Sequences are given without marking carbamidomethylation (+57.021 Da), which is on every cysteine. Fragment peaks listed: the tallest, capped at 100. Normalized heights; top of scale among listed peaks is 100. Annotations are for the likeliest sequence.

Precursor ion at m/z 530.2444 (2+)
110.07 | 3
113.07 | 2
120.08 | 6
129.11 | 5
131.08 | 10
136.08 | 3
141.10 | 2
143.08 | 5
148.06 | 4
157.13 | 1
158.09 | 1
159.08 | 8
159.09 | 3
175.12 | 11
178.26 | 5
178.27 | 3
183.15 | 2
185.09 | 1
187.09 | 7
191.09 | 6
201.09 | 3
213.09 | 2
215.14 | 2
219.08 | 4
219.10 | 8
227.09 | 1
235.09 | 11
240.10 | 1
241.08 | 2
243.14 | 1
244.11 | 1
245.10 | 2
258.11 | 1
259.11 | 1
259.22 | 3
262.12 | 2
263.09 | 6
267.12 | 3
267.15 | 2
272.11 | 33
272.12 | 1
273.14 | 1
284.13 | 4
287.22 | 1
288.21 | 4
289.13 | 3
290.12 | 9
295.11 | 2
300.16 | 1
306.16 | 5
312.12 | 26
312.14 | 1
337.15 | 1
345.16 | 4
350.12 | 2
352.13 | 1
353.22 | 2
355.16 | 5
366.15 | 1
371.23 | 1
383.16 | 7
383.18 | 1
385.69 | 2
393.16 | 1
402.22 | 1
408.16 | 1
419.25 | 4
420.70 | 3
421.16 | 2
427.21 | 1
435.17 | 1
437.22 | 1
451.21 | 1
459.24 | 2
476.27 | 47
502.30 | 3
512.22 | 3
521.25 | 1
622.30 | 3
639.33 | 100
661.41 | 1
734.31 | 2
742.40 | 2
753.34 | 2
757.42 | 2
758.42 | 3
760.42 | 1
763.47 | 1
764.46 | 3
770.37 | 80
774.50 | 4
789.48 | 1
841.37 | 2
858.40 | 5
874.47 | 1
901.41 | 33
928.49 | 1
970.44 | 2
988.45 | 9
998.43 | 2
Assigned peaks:
175.12  y1+ +R
306.16  y2+ +M
419.25  y3+ +L
476.27  y4+ +G
639.33  y5+ +Y
770.37  y6+ +M
385.69  y6++
901.41  y7+ +M
451.21  y7++
988.45  y8+ +S
159.08  b2+ +AS
290.12  b3+ +M
421.16  b4+ +M
158.09  y1-NH3+
289.13  y2-NH3+
402.22  y3-NH3+
459.24  y4-NH3+
622.30  y5-NH3+
753.34  y6-NH3+
970.44  y8-H2O+
272.11  b3-H2O+
131.08  a2+
262.12  a3+
393.16  a4+
191.09  int SM-CO
219.08  int SM
235.09  int MM-CO
263.09  int MM
267.12  int MY-CO
295.11  int MY
350.12  int SMM
352.13  int MYG
136.08  immonium Y
Matches:
#1 ASMMYGLMR (secure)
Elemental formula: C44H74N12O12S3
Calculated monoisotopic mass: 1058.4711 Da
Share of listed intensity explained: 68%
Cleavages seen: 8 of 8
Neutral mass: 1058.474 Da
Residues the ladder does not order: none

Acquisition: Taxon: Rhizobium etli CFN 42. Sample conditions: strain: CFN42; material: bacteroids from root nodules; setting: symbiosis with Phaseolus vulgaris; time: 18 days post-inoculation. Digestion of the proteins employed trypsin. How were the spectra acquired? On LTQ, using HCD.